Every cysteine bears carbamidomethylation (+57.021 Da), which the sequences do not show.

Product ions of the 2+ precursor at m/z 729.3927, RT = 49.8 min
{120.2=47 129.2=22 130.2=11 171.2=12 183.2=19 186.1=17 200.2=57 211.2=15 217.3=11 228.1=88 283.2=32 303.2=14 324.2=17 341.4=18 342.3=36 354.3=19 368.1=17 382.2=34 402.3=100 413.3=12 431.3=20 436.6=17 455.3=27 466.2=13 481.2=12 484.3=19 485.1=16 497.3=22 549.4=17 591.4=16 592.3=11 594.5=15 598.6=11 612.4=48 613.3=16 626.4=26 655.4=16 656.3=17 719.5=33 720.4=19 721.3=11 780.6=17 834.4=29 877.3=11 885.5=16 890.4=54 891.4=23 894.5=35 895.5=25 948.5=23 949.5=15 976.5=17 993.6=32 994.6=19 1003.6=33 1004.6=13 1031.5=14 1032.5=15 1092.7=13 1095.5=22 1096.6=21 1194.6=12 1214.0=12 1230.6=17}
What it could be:
1. NLNLLGLECGLNK (confident)
Formula: C62H108N18O20S
Intensity explained: 29%
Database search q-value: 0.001
From protein: Por secretion system C-terminal sorting domain-containing protein (SAMN02927916_0729, A0ABY0L9C1)
Location: 683-695
Observed mass: 1456.771 Da
Order not shown by the fragments: N1-L2, G6-E8, G10-K13
Matched peaks:
y1-H2O+ 129.2
a2+ 200.2
b2+ 228.1
b3-H2O+ 324.2
b3+ 342.3
y4-H2O+ 413.3
y4+ 431.3
b4+ 455.3
y5+ 591.4
y8+ 890.4
y8+ isotope 891.4
y9+ 1003.6
y9+ isotope 1004.6
y11+ 1230.6

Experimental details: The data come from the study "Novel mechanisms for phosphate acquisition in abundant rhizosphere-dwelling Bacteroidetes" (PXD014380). Sample source (organism): Flavobacterium sp. 316. Sample conditions: strain: DSM2064 (UW101); treatment: phosphate replete; dose: 1.4 mM KH2PO4; medium: Minimal A medium with glucose. The peptides come from proteins digested with trypsin. Note that the instrument was Orbitrap Fusion ETD. The fragment scans are low resolution (about ±0.5 m/z).